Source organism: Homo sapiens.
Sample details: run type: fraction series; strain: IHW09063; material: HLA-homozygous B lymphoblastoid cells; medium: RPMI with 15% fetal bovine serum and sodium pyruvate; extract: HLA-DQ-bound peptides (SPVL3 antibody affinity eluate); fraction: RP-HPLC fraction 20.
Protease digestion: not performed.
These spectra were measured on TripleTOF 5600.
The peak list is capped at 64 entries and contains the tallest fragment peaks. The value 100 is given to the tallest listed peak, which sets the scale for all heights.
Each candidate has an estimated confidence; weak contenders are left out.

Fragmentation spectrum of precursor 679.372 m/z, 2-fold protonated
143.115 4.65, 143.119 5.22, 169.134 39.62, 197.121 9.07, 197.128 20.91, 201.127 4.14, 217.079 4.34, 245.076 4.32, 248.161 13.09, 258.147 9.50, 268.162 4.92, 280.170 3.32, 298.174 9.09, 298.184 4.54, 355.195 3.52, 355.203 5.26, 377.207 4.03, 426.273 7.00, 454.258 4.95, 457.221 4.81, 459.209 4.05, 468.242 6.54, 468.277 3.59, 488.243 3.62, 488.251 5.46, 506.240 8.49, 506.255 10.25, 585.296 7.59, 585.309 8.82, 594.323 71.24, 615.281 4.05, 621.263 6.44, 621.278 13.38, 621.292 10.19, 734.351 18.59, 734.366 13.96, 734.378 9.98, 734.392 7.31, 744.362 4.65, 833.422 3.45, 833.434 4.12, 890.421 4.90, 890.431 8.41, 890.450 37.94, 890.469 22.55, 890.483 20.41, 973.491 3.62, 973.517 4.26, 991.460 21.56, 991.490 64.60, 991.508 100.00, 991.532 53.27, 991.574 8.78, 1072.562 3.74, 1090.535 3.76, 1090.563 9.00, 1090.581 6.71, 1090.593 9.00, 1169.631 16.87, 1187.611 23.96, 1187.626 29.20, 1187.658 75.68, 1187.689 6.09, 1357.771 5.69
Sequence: GIPVTGVLDEETK 99%
Modified residues: none
Elemental formula: C59H100N14O22
Calculated monoisotopic mass: 1356.7137 Da
Share of listed intensity explained: 38%
Bonds covered: 10 of 12
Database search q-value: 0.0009
Protein match: Matrix metalloproteinase-15 (MMP15, P51511)
Protein positions: 91-103
Observed mass: 1356.729 Da
Peak labels: 143.12 a2, 248.16 y2, 258.15 VTG internal, 268.16 b3, 298.17 PVT internal, 355.20 PVTG internal, 377.21 y3, 454.26 PVTGV internal, 457.22 VLDE internal, 468.28 b5, 488.24 y4-H2O, 506.24 y4, 585.31 y11-H2O(2+), 594.32 y11(2+), 621.28 y5, 734.35 y6, 833.42 y7, 890.45 y8, 973.49 y9-H2O, 991.49 y9, 1072.56 y10-H2O, 1090.56 y10, 1169.63 y11-H2O, 1187.61 y11